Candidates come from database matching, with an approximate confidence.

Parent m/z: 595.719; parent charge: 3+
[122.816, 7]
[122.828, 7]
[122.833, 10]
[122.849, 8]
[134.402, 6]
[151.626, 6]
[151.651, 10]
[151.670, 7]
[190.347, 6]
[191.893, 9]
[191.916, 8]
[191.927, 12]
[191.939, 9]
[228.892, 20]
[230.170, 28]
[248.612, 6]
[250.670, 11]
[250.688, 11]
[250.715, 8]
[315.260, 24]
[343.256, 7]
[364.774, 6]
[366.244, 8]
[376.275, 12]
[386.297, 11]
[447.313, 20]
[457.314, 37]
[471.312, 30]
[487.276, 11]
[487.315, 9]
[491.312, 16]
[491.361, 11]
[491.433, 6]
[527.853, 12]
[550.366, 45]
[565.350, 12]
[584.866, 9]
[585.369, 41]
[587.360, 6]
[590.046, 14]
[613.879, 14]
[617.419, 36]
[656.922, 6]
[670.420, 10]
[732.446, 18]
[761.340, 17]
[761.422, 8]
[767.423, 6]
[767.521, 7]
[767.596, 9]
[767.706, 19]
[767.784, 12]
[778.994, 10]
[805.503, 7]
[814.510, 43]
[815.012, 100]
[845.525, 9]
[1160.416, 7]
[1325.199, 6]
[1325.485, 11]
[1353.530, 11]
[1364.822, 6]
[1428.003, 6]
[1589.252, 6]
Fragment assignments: {"y4": 617.419, "b5++": 471.312, "intact tag": 230.170, "y2": 447.313, "precursor-NH3+++": 590.046, "b6++": 527.853, "y1": 376.275, "b3++": 366.244}
Peptide: [TMT6plex]-SK[TMT6plex]GPIINGLAK[TMT6plex], fairly high
Mods: a TMT 6/10/11-plex tag on the N-terminus, a TMT 6/10/11-plex tag on K2 and a TMT 6/10/11-plex tag on K11; Calculated mass: 1784.1492 Da; Precursor neutral mass: 1784.135 Da; Order taken from the database: S1-G3, P4-I5, G8-L9

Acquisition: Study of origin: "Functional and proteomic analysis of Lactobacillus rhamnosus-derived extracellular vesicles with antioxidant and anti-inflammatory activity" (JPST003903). This sample is of Lacticaseibacillus rhamnosus origin. The sample: strain: BS-Pro-8 (KCTC 15876BP); material: bacterial vesicles (extracellular vesicles and cell-derived vesicles, pooled); method: TMT 6-plex, nano-LC C18, Orbitrap Exploris 480; tmt channels: extracellular vesicles and cell-derived vesicles. Proteins were proteolysed with trypsin. Fragmentation = HCD.